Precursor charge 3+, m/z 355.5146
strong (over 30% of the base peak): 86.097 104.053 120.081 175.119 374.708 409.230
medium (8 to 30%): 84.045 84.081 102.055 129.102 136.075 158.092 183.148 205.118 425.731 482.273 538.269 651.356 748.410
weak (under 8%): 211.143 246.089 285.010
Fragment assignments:
immonium E-H2O	84.045
immonium L/I	86.097
immonium E	102.055
immonium M	104.053
y1-NH3	158.092
y1	175.119
int PI-CO	183.148
y3(2+)	205.118
int PI	211.143
b2	246.089
y6(2+)	374.708
y3	409.230
y4	538.269
y5	651.356
y6	748.410
Hits:
1. MNAPIEPHR - confident, 99%
PTMs: none
Formula: C45H73N15O13S
Intensity explained: 76%
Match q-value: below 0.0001
Species: Pseudomonas putida
Residues the ladder does not order: M1-N2, P7-H8

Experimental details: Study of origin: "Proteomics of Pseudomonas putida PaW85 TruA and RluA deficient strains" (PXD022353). The material is from Pseudomonas putida KT2440. Conditions of this sample: strain: PaW85 (KT2440 isogenic); material: whole cells; genotype: rluA deletion; medium: M9 glucose + casamino acids; time: mid-log phase. The sample was digested using trypsin. Tandem mass spectra were obtained on LTQ Orbitrap XL.